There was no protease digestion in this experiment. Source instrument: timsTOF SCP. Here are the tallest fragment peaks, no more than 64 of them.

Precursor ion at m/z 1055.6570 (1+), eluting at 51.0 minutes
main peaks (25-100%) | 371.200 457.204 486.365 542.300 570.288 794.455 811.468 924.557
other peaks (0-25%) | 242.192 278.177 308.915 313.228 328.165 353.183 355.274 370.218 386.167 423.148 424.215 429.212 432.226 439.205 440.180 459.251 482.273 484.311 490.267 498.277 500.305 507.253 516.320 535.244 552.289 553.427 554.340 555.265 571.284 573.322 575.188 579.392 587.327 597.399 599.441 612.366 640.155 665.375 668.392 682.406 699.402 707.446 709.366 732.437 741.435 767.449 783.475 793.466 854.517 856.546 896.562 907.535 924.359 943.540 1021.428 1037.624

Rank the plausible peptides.
AQQELKLLL, 0.99

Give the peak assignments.
b3 328.165, int LKL 355.274, int QQE 386.167, a4 429.212, b4-NH3 440.180, b4 457.204, int ELKL 484.311, y4 486.365, a5 542.300, b5 570.288, b5 M+1 571.284, y5 599.441, a7 783.475, b7-H2O 793.466, b7-NH3 794.455, b7 811.468, y7 856.546, a8 896.562, b8-NH3 907.535, b8 924.557, p-H2O 1037.624